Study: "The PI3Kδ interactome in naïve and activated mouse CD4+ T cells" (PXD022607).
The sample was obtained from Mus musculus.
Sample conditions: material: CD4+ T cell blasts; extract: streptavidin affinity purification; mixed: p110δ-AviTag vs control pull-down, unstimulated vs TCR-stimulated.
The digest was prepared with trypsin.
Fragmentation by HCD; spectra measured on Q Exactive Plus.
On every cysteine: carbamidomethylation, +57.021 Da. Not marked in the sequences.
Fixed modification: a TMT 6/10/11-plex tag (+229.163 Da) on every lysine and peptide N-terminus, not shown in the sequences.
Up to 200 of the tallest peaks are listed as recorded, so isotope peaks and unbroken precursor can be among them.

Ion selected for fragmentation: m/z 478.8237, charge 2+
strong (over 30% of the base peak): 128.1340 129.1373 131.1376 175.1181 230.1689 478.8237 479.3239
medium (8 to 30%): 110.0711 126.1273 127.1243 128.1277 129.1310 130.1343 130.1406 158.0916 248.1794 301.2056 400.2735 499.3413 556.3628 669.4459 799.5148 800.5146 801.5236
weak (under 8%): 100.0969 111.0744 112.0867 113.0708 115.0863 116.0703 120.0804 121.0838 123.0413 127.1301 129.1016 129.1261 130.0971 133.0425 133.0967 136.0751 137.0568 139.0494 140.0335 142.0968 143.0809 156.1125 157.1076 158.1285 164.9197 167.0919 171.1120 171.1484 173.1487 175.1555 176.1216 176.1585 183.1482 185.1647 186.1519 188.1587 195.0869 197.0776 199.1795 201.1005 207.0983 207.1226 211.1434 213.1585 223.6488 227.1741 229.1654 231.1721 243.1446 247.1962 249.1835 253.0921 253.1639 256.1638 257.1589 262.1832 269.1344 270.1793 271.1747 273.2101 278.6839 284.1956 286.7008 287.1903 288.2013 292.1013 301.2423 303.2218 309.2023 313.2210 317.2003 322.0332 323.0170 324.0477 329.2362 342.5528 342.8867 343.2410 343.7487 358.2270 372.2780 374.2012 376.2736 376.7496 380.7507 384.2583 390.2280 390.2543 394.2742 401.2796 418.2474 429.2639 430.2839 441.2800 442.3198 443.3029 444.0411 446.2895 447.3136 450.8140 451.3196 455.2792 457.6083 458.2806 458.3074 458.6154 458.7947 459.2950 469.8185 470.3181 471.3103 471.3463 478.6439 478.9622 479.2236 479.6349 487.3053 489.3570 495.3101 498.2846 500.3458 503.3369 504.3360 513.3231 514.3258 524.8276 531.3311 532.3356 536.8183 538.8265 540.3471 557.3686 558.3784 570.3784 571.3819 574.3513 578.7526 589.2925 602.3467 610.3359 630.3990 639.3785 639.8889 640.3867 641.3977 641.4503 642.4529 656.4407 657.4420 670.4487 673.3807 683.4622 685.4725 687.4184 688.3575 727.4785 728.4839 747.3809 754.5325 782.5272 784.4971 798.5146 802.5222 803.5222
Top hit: AVVGLLR
Confidence in the match: very likely, 95%
Mods: only the fixed ones
Formula: C41[13C]4H82N11[15N]O10
Mass error: -5.5 ppm
Bond coverage: 6 of 6
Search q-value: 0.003
Order taken from the database: none
Peaks accounted for:
175.1181: y1
288.2013: y2
458.3074: y4
656.4407: y6
301.2056: b1
400.2735: b2
499.3413: b3
556.3628: b4
669.4459: b5
782.5272: b6
157.1076: y1-H2O
158.0916: y1-NH3
271.1747: y2-NH3
384.2583: y3-NH3
441.2800: y4-NH3
540.3471: y5-NH3
273.2101: a1
372.2780: a2
471.3463: a3
641.4503: a5
754.5325: a6
469.8185: precursor-H2O++
478.8237: precursor++
256.1638: int. VVG
270.1793: int. VGL
284.1956: int. GLL
112.0867: imm. R-NH3
230.1689: tag ion
126.1273: reporter ion
127.1243: reporter ion
127.1301: reporter ion
128.1277: reporter ion
128.1340: reporter ion
129.1261: reporter ion
129.1310: reporter ion
129.1373: reporter ion
130.1343: reporter ion
130.1406: reporter ion
131.1376: reporter ion
176.1216: y1 isotope
231.1721: tag ion isotope
401.2796: b2 isotope
470.3181: precursor-H2O++ isotope
479.3239: precursor++ isotope
500.3458: b3 isotope
557.3686: b4 isotope
642.4529: a5 isotope
657.4420: y6 isotope
670.4487: b5 isotope